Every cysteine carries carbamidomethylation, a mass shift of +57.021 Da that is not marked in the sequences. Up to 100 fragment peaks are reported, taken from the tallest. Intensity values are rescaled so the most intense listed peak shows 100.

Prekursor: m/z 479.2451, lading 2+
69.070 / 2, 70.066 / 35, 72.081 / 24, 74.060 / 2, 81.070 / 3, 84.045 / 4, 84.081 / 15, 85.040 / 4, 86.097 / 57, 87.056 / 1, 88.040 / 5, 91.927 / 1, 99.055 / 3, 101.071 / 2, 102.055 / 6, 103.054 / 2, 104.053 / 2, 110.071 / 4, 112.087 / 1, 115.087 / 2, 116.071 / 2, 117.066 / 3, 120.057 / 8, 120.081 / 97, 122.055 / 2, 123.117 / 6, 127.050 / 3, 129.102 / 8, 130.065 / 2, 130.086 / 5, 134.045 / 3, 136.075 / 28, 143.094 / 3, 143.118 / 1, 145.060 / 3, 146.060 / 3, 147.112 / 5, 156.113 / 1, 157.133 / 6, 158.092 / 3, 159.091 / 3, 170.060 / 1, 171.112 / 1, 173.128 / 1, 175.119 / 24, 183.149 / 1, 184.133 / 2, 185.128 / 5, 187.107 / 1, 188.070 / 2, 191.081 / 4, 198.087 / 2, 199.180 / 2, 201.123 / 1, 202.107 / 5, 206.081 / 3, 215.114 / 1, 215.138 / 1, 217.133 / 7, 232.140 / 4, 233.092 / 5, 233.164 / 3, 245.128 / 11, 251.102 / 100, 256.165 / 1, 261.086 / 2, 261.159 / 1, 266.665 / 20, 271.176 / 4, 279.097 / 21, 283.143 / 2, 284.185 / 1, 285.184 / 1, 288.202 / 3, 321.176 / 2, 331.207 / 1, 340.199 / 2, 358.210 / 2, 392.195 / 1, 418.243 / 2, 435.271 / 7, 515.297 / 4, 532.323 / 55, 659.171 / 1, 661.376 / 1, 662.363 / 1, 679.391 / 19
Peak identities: [(70.066, "immonium P"), (86.097, "immonium L/I"), (88.040, "a1+"), (112.087, "immonium R-NH3"), (120.081, "immonium F"), (136.075, "immonium Y"), (158.092, "y1-NH3+"), (175.119, "y1+"), (217.133, "internal FP-CO"), (233.164, "internal FI-CO"), (245.128, "internal FP"), (251.102, "a2+"), (261.086, "b2-H2O+"), (261.159, "internal FI"), (266.665, "y4++"), (271.176, "y2-NH3+"), (279.097, "b2+"), (288.202, "y2+"), (340.199, "y5++"), (358.210, "internal PFI"), (392.195, "internal FPF"), (418.243, "y3-NH3+"), (435.271, "y3+"), (515.297, "y4-NH3+"), (532.323, "y4+"), (662.363, "y5-NH3+"), (679.391, "y5+")]
Leading candidate: DYFPFIR
How sure: 0.95
Elemental formula: C48H64N10O11
Monoisotopic mass: 956.4756 Da
Precursor error: +0.0 ppm
Bonds covered: 5 of 6
Neutral mass: 956.476 Da

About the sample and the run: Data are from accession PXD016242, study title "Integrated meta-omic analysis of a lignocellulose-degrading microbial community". Sample conditions: organism: SEM1b microbial consortium (Ruminiclostridium thermocellum, Coprothermobacter proteolyticus, Methanothermobacter thermautotrophicus and others); material: cells from culture; medium: spruce cellulose medium; time: 18 h. Peptides were generated by digestion with trypsin. Fragmentation by HCD; spectra measured on Q Exactive.